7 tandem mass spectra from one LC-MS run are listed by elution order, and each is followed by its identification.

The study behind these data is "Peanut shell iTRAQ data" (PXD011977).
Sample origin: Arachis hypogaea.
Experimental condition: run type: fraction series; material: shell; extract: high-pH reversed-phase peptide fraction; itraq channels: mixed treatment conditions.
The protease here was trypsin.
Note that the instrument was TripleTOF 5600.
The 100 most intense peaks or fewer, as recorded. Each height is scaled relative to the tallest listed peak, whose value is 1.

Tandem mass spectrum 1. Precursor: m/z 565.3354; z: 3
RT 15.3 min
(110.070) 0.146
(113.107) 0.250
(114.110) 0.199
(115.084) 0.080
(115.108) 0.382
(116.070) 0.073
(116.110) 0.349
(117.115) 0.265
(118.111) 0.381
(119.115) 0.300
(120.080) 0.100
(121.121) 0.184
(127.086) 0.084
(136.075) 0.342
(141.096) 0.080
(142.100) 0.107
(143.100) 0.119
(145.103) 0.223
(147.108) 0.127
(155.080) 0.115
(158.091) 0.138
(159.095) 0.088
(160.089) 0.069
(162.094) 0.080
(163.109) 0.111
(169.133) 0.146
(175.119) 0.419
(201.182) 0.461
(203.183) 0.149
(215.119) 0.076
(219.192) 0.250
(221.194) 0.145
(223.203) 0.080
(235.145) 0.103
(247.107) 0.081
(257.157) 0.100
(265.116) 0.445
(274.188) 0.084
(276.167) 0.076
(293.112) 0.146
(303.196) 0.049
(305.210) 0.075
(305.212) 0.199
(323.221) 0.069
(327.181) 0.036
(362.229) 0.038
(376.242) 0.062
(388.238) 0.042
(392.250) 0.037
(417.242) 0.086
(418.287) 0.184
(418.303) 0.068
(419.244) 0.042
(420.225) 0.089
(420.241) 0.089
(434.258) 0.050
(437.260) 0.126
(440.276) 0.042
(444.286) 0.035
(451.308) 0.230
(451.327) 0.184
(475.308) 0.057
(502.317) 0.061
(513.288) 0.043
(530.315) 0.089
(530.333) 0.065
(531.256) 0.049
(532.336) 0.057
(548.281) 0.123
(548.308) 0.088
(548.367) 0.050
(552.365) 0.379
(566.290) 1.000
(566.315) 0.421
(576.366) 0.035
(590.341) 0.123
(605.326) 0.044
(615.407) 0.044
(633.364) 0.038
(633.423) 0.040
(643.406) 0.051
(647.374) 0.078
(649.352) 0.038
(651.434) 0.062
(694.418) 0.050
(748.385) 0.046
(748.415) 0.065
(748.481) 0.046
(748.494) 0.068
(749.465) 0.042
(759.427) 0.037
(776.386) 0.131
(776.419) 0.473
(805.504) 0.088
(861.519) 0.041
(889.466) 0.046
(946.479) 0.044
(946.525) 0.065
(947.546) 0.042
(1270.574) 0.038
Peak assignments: 451.327 y1; 552.365 y2; 651.434 y3; 748.481 y4; 805.504 y5; 418.303 b1; 590.341 b3; 647.374 b4; 776.419 b5; 946.525 b7; 633.423 y3-H2O; 113.107 tag reporter; 114.110 tag reporter; 115.108 tag reporter; 116.110 tag reporter; 117.115 tag reporter; 118.111 tag reporter; 119.115 tag reporter; 121.121 tag reporter
ID: (itraq8)-IGDGEIGPVTK(itraq8)
Chance of being right: 99%

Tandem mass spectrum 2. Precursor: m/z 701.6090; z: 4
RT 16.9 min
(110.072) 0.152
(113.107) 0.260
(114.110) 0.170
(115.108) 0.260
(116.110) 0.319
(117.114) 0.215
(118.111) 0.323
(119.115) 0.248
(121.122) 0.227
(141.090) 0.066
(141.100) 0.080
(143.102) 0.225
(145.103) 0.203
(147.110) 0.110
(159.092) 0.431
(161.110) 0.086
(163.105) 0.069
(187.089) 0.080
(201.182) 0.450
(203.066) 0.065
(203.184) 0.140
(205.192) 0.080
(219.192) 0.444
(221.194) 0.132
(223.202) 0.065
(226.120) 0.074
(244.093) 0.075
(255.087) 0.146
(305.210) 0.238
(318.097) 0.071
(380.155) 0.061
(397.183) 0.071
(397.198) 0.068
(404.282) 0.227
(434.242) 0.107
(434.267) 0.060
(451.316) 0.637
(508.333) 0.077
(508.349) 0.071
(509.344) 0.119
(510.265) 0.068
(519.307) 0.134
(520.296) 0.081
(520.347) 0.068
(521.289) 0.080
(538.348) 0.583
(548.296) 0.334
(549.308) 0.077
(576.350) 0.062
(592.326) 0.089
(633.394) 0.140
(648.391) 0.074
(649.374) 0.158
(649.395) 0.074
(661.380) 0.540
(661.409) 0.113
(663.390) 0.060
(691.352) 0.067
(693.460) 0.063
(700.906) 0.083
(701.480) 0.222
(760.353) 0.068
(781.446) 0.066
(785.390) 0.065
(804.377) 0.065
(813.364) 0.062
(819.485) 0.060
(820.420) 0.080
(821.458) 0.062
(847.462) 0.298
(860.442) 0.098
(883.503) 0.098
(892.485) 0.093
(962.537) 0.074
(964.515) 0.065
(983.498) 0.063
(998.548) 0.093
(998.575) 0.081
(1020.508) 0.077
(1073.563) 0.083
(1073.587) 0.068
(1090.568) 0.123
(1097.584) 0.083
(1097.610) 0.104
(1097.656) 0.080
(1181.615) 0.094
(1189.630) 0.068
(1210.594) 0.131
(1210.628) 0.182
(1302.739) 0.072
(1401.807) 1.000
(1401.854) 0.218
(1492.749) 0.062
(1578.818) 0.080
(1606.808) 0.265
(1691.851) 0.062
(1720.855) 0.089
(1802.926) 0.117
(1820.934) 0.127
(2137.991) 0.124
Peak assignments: 451.316 y1; 538.348 y2; 781.446 y4; 983.498 y6; 548.296 b2; 661.380 b3; 847.462 b4; 1073.563 b6; 1210.628 b7; 1492.749 b10; 1606.808 b11; 860.442 b12²⁺; 1820.934 b13; 2137.991 b16; 520.347 y2-H2O; 648.391 y3-H2O; 649.374 y3-NH3; 1802.926 b13-H2O; 520.296 a2; 633.394 a3; 397.183 int PQGN; 510.265 int PQGNL; 110.072 immonium H; 159.092 immonium W; 305.210 cleaved tag; 113.107 tag reporter; 114.110 tag reporter; 115.108 tag reporter; 116.110 tag reporter; 117.114 tag reporter; 118.111 tag reporter; 119.115 tag reporter; 121.122 tag reporter
ID: (itraq8)-ENLWPEHPQGNLTSDDQSK(itraq8)
Chance of being right: 99%

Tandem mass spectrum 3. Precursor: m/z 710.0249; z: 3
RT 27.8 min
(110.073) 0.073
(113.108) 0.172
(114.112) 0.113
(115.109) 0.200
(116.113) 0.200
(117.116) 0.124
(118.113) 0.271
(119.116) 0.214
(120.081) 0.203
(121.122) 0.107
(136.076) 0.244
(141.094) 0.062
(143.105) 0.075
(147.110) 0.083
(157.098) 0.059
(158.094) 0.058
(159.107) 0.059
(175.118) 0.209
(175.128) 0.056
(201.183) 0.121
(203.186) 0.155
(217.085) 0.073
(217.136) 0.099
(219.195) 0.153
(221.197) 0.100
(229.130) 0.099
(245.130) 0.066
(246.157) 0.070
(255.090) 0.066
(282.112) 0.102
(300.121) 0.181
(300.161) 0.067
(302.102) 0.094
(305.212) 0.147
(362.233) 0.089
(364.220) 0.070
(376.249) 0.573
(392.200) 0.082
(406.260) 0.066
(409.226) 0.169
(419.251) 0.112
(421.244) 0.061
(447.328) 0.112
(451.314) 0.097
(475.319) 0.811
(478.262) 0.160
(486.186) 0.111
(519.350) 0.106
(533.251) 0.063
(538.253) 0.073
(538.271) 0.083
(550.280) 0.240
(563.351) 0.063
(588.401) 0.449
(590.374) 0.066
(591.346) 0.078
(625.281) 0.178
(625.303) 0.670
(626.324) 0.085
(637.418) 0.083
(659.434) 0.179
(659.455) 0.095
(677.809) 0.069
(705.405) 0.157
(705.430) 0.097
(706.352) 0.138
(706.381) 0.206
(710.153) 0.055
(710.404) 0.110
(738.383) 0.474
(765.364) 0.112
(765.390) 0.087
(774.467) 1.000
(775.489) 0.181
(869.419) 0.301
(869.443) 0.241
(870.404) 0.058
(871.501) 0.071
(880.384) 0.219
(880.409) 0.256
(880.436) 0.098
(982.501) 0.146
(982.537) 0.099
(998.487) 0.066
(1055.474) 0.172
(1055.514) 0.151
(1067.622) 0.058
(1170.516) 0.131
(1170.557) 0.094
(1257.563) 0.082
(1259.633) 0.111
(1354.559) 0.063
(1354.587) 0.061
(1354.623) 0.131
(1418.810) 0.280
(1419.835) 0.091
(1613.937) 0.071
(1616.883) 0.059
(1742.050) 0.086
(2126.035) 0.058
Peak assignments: 175.118 y1; 246.157 y2; 409.226 y3; 538.253 y4; 625.303 y5; 738.383 y6; 869.419 y7; 1055.474 y9; 1170.516 y10; 1257.563 y11; 1354.587 y12; 677.809 y12²⁺; 376.249 b1; 475.319 b2; 588.401 b3; 659.434 b4; 774.467 b5; 1259.633 b10; 158.094 y1-NH3; 229.130 y2-NH3; 392.200 y3-NH3; 447.328 a2; 217.136 int MI-CO; 245.130 int MI; 300.121 int DPS; 486.186 int PSDGE; 136.076 immonium Y; 305.212 cleaved tag; 113.108 tag reporter; 114.112 tag reporter; 115.109 tag reporter; 116.113 tag reporter; 117.116 tag reporter; 118.113 tag reporter; 119.116 tag reporter; 121.122 tag reporter
ID: (itraq8)-AVLADPSDGEMISEYAR
Chance of being right: 99%

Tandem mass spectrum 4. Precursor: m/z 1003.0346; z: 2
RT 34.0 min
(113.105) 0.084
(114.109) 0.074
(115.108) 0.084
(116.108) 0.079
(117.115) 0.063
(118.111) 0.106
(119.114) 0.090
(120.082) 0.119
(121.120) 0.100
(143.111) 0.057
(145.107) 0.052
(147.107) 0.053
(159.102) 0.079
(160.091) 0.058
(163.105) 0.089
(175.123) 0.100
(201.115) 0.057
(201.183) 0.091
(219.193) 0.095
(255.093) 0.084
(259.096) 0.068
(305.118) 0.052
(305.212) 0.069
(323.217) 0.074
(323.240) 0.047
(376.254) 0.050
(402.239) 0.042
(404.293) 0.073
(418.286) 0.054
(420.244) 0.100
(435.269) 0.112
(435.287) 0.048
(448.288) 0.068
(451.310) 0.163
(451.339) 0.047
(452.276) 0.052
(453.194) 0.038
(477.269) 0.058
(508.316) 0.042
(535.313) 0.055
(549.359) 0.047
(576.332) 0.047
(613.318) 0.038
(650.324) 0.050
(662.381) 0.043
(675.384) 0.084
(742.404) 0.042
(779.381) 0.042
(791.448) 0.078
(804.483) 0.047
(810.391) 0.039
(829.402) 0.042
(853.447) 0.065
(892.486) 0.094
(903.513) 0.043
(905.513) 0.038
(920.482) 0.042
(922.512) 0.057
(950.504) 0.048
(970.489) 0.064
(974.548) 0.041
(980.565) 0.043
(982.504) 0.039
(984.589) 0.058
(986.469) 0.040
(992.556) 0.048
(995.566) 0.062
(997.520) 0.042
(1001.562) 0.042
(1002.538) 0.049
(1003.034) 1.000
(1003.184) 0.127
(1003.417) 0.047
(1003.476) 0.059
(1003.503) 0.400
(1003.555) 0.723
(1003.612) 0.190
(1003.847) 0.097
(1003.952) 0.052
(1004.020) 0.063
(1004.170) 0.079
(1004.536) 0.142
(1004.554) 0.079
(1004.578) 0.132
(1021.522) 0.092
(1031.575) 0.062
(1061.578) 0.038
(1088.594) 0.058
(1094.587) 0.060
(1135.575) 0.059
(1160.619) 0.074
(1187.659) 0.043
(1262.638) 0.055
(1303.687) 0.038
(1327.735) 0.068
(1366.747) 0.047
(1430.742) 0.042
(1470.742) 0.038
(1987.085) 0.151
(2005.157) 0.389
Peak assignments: 451.310 y1; 1470.742 y10; 535.313 b2; 779.381 b4; 892.486 b5; 1021.522 b6; 853.447 y5-H2O; 1003.034 parent²⁺; 113.105 tag reporter; 114.109 tag reporter; 115.108 tag reporter; 116.108 tag reporter; 117.115 tag reporter; 118.111 tag reporter; 119.114 tag reporter; 121.120 tag reporter
ID: (itraq8)-VMDEIEIEYAGK(itraq8)
Chance of being right: 90%

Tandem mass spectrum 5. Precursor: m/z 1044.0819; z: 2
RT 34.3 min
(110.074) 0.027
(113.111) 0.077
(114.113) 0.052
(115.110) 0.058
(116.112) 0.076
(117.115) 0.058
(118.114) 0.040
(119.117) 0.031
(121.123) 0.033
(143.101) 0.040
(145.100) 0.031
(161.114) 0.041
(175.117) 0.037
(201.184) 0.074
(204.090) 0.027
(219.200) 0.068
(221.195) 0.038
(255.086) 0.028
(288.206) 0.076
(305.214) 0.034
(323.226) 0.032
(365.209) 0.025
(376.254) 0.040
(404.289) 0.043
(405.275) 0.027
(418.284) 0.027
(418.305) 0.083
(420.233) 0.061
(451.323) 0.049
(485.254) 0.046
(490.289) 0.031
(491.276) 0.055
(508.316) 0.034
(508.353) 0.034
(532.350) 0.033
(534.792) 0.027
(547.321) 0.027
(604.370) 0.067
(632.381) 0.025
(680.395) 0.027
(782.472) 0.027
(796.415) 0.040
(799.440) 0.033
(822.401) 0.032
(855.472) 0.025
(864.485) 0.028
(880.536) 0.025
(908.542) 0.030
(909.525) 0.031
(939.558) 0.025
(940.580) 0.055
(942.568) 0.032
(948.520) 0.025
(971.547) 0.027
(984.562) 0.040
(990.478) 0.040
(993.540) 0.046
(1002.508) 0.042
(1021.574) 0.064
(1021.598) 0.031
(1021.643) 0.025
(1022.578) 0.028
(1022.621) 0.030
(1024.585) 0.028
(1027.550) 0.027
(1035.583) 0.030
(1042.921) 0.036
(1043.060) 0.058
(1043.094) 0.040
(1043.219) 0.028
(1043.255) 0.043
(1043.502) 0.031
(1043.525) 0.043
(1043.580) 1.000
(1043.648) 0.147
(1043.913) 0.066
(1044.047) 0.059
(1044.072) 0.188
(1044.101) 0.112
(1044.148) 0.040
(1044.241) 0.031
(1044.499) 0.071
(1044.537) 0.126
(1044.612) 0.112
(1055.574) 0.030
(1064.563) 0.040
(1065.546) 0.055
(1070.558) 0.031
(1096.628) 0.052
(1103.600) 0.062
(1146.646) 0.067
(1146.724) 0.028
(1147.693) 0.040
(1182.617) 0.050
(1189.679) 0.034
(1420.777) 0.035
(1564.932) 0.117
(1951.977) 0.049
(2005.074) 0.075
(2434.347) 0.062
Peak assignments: 451.323 y1; 984.562 y6; 420.233 b1; 491.276 b2; 604.370 b3; 1103.600 b7; 1035.583 parent-NH3²⁺; 1044.072 parent²⁺; 305.214 cleaved tag; 113.111 tag reporter; 114.113 tag reporter; 115.110 tag reporter; 116.112 tag reporter; 117.115 tag reporter; 118.114 tag reporter; 119.117 tag reporter; 121.123 tag reporter
ID: (itraq8)-DAIEEQIFTIDGK(itraq8)
Chance of being right: 90%

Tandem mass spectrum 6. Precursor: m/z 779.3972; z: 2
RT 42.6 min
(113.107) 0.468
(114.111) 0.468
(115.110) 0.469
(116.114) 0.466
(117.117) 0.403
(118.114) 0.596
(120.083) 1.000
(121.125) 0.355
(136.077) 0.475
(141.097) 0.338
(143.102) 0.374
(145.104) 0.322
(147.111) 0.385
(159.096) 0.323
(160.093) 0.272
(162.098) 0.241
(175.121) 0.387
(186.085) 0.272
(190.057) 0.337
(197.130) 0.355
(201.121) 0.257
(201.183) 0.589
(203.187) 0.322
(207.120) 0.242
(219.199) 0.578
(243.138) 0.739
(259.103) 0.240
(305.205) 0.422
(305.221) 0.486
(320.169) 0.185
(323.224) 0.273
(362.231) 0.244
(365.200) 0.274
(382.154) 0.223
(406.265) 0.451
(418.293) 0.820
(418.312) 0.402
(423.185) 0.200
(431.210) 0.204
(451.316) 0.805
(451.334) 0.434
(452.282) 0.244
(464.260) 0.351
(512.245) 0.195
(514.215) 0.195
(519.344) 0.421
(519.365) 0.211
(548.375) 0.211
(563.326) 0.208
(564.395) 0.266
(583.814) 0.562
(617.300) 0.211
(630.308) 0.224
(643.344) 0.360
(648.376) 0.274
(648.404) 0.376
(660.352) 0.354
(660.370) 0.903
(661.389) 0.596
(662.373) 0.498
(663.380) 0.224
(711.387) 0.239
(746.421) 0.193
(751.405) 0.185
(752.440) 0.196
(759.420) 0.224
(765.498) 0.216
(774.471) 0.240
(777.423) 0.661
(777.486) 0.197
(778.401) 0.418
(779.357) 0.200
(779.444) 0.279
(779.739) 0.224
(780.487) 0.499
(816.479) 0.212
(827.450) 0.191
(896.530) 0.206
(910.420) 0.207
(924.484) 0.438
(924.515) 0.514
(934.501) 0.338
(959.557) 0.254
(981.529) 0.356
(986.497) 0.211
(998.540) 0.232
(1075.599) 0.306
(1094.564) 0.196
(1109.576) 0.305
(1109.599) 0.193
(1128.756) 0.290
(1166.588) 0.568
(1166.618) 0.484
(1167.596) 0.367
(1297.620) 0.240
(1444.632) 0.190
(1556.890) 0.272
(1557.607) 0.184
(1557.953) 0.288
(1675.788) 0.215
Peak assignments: 406.265 b1; 519.344 b2; 648.376 b3; 777.423 b4; 924.484 b5; 981.529 b6; 1109.576 b7; 1166.588 b8; 1297.620 b9; 243.138 y2-H2O; 759.420 b4-H2O; 113.107 tag reporter; 114.111 tag reporter; 115.110 tag reporter; 116.114 tag reporter; 117.117 tag reporter; 118.114 tag reporter; 1167.596 b8 iso1
ID: (itraq8)-TIEEFGQGMEL
Chance of being right: 99%

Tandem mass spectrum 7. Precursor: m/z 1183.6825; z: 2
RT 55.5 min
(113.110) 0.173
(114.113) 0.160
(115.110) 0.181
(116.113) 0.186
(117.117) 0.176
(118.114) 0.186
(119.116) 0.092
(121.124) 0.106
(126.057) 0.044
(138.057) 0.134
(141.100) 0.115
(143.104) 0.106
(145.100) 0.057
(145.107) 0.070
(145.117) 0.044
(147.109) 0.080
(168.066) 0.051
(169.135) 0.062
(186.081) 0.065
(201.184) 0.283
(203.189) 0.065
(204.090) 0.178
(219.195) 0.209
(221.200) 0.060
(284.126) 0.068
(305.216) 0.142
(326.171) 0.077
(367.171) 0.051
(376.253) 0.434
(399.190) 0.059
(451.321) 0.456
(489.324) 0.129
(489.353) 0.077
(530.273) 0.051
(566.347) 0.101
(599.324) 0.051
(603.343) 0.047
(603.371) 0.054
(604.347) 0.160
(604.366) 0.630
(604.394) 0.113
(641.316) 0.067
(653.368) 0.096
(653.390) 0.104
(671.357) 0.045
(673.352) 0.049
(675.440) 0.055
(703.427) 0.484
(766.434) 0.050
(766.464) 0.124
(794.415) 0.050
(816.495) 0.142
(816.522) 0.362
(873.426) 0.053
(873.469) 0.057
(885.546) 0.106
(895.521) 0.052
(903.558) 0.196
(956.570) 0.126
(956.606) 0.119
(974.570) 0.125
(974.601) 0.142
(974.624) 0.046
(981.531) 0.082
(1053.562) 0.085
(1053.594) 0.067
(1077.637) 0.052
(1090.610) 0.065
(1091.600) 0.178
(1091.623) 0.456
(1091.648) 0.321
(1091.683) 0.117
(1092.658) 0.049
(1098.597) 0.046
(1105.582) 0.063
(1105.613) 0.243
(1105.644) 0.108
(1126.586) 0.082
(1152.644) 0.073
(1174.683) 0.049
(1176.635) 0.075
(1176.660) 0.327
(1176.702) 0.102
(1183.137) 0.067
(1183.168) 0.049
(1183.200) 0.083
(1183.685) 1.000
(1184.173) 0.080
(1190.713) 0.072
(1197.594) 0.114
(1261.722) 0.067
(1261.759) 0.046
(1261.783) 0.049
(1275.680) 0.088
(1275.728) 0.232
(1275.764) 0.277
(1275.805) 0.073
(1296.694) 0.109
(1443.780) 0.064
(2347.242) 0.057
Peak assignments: 451.321 y1; 566.347 y2; 653.368 y3; 766.464 y4; 895.521 y5; 1091.623 y7; 1190.713 y8; 1261.722 y9; 376.253 b1; 604.366 b3; 703.427 b4; 816.522 b5; 903.558 b6; 974.570 b7; 1105.613 b8; 1176.660 b9; 1275.728 b10; 885.546 b6-H2O; 956.570 b7-H2O; 1174.683 parent-H2O²⁺; 326.171 int PVE; 641.316 int PVELSD; 113.110 tag reporter; 114.113 tag reporter; 115.110 tag reporter; 116.113 tag reporter; 117.117 tag reporter; 118.114 tag reporter; 119.116 tag reporter
ID: (itraq8)-ALDVLSAMAVPVELSDK(itraq8)
Chance of being right: 99%